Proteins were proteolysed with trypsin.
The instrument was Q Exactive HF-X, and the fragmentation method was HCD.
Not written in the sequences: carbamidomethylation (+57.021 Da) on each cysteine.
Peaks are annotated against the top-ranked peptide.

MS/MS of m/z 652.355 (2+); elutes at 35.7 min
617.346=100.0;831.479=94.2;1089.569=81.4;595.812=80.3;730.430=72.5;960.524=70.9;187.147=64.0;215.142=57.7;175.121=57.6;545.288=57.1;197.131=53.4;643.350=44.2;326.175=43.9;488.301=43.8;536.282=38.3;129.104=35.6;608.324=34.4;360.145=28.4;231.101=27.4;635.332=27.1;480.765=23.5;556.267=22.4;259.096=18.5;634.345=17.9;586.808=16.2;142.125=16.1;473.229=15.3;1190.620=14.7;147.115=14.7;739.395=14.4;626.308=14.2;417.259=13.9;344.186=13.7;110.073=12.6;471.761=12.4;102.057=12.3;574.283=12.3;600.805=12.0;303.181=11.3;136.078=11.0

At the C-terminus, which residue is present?
Residue: arginine (R).

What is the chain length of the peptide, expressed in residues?
11 residues in total.

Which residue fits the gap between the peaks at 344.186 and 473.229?
A gap of 129.043 fits glutamate (E), residue mass 129.043.

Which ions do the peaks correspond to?
  617.346 y(5)
  831.479 y(7)
  1089.569 y(9)
  595.812 y(10)^2
  730.430 y(6)
  960.524 y(8)
  187.147 a(2)
  215.142 b(2)
  175.121 y(1)
  545.288 y(9)^2
  197.131 b(2)-H2O
  643.350 parent-H2O^2
  326.175 b(3)-H2O
  488.301 y(4)
  536.282 y(9)-H2O^2
  360.145 internal TEE
  231.101 internal TE
  480.765 y(8)^2
  556.267 b(5)-H2O
  259.096 internal EE
  586.808 y(10)-H2O^2
  473.229 b(4)
  1190.620 y(10)
  417.259 y(3)
  344.186 b(3)
  471.761 y(8)-H2O^2
  102.057 Imm-E
  574.283 b(5)

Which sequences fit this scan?
LTEETIEANKR
Confidence: near certain, 99%
Other possibilities: none in contention

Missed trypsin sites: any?
1 missed: after K10.

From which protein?
Glucosamine-6-phosphate deaminase (nagB, A0AAW9K6A6, Carnobacterium maltaromaticum), residues 148 to 158.

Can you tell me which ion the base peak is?
The peak at m/z 617.346 comes from y(5), that is, the last 5 residues (EANKR), charge 1+.